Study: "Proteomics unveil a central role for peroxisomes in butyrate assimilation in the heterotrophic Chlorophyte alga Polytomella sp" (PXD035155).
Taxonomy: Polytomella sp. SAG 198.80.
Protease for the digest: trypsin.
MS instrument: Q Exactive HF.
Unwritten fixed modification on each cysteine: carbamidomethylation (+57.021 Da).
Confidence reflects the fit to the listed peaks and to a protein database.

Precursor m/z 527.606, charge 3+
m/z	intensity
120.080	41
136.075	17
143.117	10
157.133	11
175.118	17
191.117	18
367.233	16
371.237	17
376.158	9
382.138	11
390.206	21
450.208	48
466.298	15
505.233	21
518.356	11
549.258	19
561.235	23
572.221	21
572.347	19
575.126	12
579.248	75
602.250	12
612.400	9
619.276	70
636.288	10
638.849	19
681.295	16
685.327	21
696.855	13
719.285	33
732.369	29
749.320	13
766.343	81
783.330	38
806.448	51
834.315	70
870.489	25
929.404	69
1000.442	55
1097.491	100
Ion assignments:
175.12 → y1
390.21 → y3
505.23 → y4
619.28 → y5
766.34 → y6
929.40 → y7
1000.44 → y8
1097.49 → y9
602.25 → y5-NH3
749.32 → y6-NH3
367.23 → b4-H2O
466.30 → b5-H2O
143.12 → a2
120.08 → F immonium
136.08 → Y immonium
Candidate: AVITVPAYFNDSQR
Match probability: 0.99
Modified residues: none
Monoisotopic mass: 1579.7995 Da
Intensity explained: 47%
Bonds covered: 8 of 13
Source protein: Heat shock protein 70 (PPAR00522_LOCUS358, A0A7S0UIQ1)
Order taken from the database: A1-V5, S12-Q13